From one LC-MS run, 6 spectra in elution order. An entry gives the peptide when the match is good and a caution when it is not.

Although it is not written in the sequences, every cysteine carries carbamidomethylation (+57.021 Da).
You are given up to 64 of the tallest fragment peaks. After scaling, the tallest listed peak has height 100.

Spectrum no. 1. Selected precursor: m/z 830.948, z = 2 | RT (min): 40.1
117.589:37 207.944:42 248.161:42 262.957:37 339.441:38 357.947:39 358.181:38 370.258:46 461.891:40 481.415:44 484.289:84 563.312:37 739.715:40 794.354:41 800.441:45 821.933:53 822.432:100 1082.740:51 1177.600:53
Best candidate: RIVDGKVVSETNDTK - weak
Identified fragments: 822.432 = prec-NH3^2, 484.289 = b4, 1177.600 = y11, 821.933 = prec-H2O^2, 248.161 = y2, 794.354 = y7

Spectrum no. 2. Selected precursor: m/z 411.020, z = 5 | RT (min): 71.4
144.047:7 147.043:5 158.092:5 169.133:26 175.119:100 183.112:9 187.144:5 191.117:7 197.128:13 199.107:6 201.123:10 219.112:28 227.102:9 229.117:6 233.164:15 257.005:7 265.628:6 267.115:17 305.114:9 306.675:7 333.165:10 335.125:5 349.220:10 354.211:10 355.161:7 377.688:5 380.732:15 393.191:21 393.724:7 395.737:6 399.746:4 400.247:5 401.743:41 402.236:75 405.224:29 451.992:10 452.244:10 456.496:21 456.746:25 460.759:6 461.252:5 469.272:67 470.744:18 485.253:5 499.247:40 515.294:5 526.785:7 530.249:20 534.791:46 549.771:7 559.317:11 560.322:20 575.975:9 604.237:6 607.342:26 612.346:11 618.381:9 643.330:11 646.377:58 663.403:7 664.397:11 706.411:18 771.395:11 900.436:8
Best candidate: IDPTREKLTPEQLHSMR - very strong
Identified fragments: 175.119 = y1, 499.247 = y8^2, 393.191 = y3, 530.249 = y4, 643.330 = y5, 771.395 = y6, 612.346 = internal-PTREK, 333.165 = y8^3, 201.123 = a2, 575.975 = y14^3, 900.436 = y7, 549.771 = y9^2, 355.161 = internal-PEQ, 265.628 = y4^2, 229.117 = b2, 158.092 = y1-NH3, 377.688 = y6-NH3^2, 515.294 = internal-TREK

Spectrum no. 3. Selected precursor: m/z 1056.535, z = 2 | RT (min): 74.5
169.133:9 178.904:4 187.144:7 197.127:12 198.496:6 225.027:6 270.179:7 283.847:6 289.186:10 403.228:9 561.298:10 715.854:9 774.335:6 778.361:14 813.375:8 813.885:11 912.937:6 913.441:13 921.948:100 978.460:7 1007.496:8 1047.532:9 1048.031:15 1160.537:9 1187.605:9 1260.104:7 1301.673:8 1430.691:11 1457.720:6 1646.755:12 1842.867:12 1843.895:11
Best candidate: VGIPVTDENGNRLGESANAAK - strong
Identified fragments: 921.948 = y18^2, 1048.031 = prec-NH3^2, 913.441 = y18-NH3^2, 1646.755 = y16, 1842.867 = y18, 197.127 = internal-PV, 1430.691 = y14, 561.298 = y6, 289.186 = y3, 169.133 = internal-PV-CO, 715.854 = y14^2, 403.228 = y4, 1187.605 = y12, 1047.532 = prec-H2O^2, 270.179 = b3, 912.937 = y18-H2O^2

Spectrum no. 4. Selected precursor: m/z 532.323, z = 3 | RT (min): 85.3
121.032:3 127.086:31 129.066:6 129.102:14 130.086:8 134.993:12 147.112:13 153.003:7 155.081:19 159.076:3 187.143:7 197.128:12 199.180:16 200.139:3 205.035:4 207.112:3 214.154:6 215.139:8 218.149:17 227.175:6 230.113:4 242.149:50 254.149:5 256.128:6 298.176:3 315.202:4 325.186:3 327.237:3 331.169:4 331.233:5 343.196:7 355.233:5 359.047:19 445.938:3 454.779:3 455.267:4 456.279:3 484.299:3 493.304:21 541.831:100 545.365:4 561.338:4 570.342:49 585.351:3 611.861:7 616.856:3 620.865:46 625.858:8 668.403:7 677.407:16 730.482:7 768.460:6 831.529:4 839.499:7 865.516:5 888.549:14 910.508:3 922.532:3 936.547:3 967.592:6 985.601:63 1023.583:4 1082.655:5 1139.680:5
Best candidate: GAILTGPPGTGKTLLAK - very strong
Identified fragments: 541.831 = y11^2, 985.601 = y10, 242.149 = b3, 570.342 = y12^2, 620.865 = y13^2, 127.086 = internal-GP-CO, 493.304 = y10^2, 155.081 = internal-GP, 218.149 = y2, 677.407 = y14^2, 199.180 = internal-IL-CO, 129.102 = y1-H2O, 888.549 = y9, 147.112 = y1, 197.128 = internal-LT-H2O, 130.086 = y1-NH3, 215.139 = internal-LT, 668.403 = y14-H2O^2, 611.861 = y13-H2O^2, 187.143 = internal-LT-CO, 730.482 = y7, 129.066 = b2, 967.592 = y10-H2O, 227.175 = internal-IL, 214.154 = a3, 256.128 = internal-TGP, 1139.680 = y12, 355.233 = b4, 1082.655 = y11, 331.233 = y3, 545.365 = y5, 561.338 = y12-H2O^2, 831.529 = y8, 484.299 = y10-H2O^2, 456.279 = b5, 327.237 = a4, 200.139 = y2-H2O, 159.076 = internal-TG

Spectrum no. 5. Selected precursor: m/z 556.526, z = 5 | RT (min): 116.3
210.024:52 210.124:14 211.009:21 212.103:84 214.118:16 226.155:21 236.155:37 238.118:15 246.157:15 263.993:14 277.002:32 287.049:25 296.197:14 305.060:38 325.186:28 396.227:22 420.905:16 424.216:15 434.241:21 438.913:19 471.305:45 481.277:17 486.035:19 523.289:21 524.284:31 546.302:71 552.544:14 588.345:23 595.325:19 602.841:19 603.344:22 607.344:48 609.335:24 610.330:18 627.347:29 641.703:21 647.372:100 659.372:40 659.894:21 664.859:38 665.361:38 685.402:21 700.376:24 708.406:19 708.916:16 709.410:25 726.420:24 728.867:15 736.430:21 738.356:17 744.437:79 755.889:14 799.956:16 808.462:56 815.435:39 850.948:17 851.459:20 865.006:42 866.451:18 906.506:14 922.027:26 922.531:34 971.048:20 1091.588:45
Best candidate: VTIAQGGVLPNIQAVLLPKKTESHHK - strong
Identified fragments: 647.372 = y17^3, 744.437 = y13^2, 546.302 = y9^2, 808.462 = y14^2, 1091.588 = y9, 865.006 = y15^2, 922.531 = y16^2 M+1, 524.284 = internal-PNIQA, 627.347 = b7, 325.186 = internal-LPN, 922.027 = y16^2, 726.420 = b8, 609.335 = b7-H2O, 603.344 = y10^2 M+1, 708.406 = b8-H2O, 602.841 = y10^2, 866.451 = y7, 610.330 = b7-NH3, 738.356 = y6, 799.956 = y14-NH3^2, 214.118 = internal-GGV, 708.916 = y12^2, 296.197 = b3-H2O

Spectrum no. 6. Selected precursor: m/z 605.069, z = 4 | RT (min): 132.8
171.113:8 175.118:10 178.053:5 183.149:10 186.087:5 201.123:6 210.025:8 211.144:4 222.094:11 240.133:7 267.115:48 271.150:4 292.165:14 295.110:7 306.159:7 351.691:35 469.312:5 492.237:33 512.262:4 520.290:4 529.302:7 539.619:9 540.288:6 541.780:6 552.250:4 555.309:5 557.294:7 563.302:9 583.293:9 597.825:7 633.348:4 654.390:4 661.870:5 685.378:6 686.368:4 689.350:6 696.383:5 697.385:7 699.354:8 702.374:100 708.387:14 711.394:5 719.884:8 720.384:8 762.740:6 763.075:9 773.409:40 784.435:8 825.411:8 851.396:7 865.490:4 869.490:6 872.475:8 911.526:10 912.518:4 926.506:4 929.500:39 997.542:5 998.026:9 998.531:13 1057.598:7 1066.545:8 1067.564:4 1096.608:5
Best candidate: MYKEEGLKAFYKGVAPLWMR - very strong
Identified fragments: 702.374 = y5, 267.115 = a2, 773.409 = y6, 929.500 = y8, 351.691 = y5^2, 492.237 = y3, 708.387 = y18^3, 292.165 = internal-YK, 998.531 = y17^2 M+1, 175.118 = y1, 183.149 = internal-PL-CO, 998.026 = y17^2, 763.075 = y19^3 M+1, 720.384 = y12^2 M+1, 872.475 = y7, 171.113 = internal-GL, 719.884 = y12^2, 306.159 = y2, 851.396 = b7, 1057.598 = y9, 295.110 = b2, 529.302 = y9^2, 762.740 = y19^3, 211.144 = internal-PL, 552.250 = b4

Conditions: Species in the dataset: Homo sapiens and Mus musculus. The protease here was trypsin. Data acquired on Q Exactive.